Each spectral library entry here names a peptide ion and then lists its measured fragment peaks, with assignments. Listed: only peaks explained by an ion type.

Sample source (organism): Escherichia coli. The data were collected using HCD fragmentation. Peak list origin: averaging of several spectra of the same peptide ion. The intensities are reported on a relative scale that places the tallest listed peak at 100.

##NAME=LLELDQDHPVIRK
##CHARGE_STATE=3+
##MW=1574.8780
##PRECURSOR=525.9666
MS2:
110.072, 27% <immonium H>
129.103, 52% <y1-H2O>
147.114, 9% <y1>
169.135, 11% <int(PV-CO)>
197.130, 11% <int(PV)>
199.182, 100% <a2>
227.177, 32% <b2>
235.120, 6% <int(HP)>
303.216, 9% <y2>
356.221, 6% <b3>
375.245, 13% <y6^2>
487.783, 7% <y8-H2O^2>
488.279, 13% <y8-NH3^2>
496.789, 10% <y8^2>
554.303, 22% <y9^2>
610.845, 30% <y10^2>
611.338, 23% <y10^2+i>
611.830, 8% <y10^2+2i>
612.424, 55% <y5>
666.361, 31% <y11-H2O^2>
675.367, 55% <y11^2>
731.909, 22% <y12^2>
749.485, 27% <y6>
864.507, 9% <y7>
1107.597, 7% <y9>
Confidence: 99%

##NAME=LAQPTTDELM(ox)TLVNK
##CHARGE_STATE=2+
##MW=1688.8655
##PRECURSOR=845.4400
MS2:
101.071, 100% <immonium Q>
129.102, 39% <y1-H2O>
130.087, 23% <y1-NH3>
147.113, 34% <y1>
157.133, 45% <a2>
185.129, 47% <b2>
244.131, 14% <y2-NH3>
261.156, 44% <y2>
313.188, 17% <b3>
360.225, 15% <y3>
415.185, 17% <int(PTTD)>
473.307, 10% <y4>
544.227, 19% <int(PTTDE)>
574.358, 14% <y5>
657.312, 15% <int(PTTDEL)>
963.516, 10% <y8>
1078.537, 11% <y9>
1280.640, 9% <y11>
1313.687, 20% <y12-CH4SO>
1377.692, 18% <y12>
Confidence: 99%

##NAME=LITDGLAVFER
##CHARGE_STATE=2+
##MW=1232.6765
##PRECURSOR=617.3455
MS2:
102.056, 4% <immonium E>
120.081, 22% <immonium F>
158.093, 3% <y1-NH3>
175.120, 24% <y1>
185.129, 3% <int(LA)>
187.145, 6% <int(IT-CO)>
189.088, 3% <int(TD-CO)>
197.129, 3% <int(IT-H2O)>
199.181, 100% <a2>
215.140, 9% <int(IT)>
217.083, 7% <int(TD)>
227.176, 29% <b2>
242.151, 3% <int(GLA)>
274.104, 7% <int(TDG)>
277.120, 3% <int(FE)>
286.141, 3% <int(DGL)>
304.163, 3% <y2>
328.225, 3% <b3>
357.178, 2% <int(DGLA)>
434.205, 4% <y3-NH3>
451.231, 11% <y3>
500.275, 3% <b5>
550.301, 13% <y4>
621.338, 30% <y5>
734.424, 7% <y6>
791.444, 43% <y7>
906.471, 24% <y8>
989.508, 5% <y9-H2O>
1007.519, 98% <y9>
1120.605, 5% <y10>
Confidence: 99%

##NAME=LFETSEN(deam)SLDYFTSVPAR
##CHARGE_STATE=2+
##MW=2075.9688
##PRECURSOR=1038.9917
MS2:
169.134, 13% <int(VP-CO)>
175.119, 21% <y1>
197.129, 15% <int(VP)>
201.124, 11% <int(SL)>
229.117, 9% <int(LD)>
233.165, 57% <a2>
261.160, 49% <b2>
277.118, 13% <int(FE)>
343.209, 100% <y3>
390.203, 16% <b3>
442.277, 9% <y4>
491.249, 9% <b4>
529.309, 19% <y5>
630.359, 28% <y6>
777.425, 24% <y7>
940.492, 42% <y8>
1055.510, 26% <y9>
1168.604, 32% <y10>
1255.636, 38% <y11>
1370.658, 64% <y12>
1499.699, 27% <y13>
1586.737, 34% <y14>
1687.782, 23% <y15>
Confidence: 99%

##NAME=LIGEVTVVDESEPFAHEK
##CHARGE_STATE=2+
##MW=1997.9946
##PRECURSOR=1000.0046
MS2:
120.080, 8% <immonium F>
129.101, 13% <y1-H2O>
187.070, 25% <int(GE)>
199.178, 66% <a2>
227.173, 32% <b2>
267.109, 14% <int(HE)>
284.195, 18% <b3>
286.138, 33% <int(GEV)>
300.152, 32% <int(IGE)>
399.217, 24% <int(IGEV)>
484.247, 21% <y4>
512.310, 17% <b5>
595.335, 29% <b6-H2O>
694.407, 17% <b7-H2O>
712.429, 15% <b7>
728.365, 100% <y6>
857.409, 17% <y7>
944.429, 20% <y8>
1073.474, 43% <y9>
1188.505, 83% <y10>
1287.568, 83% <y11>
1386.629, 29% <y12>
1487.684, 57% <y13>
1488.685, 66% <y13+i>
1586.784, 19% <b15>
Confidence: 99%

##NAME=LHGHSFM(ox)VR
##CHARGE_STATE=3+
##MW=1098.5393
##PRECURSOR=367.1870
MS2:
86.097, 100% <immonium L/I>
110.071, 36% <immonium H>
112.087, 4% <immonium R-NH3>
120.081, 26% <immonium F>
158.092, 3% <y1-NH3>
175.119, 32% <y1>
223.119, 4% <b4^2>
223.155, 3% <a2>
251.150, 6% <b2>
274.187, 7% <y2>
329.493, 8% <y8^3>
357.225, 10% <y3-CH4SO>
421.222, 6% <y3>
461.735, 8% <y8-CH4SO^2>
493.736, 5% <y8^2>
504.291, 6% <y4-CH4SO>
591.325, 9% <y5-CH4SO>
655.327, 4% <y5>
728.381, 3% <y6-CH4SO>
Confidence: 99%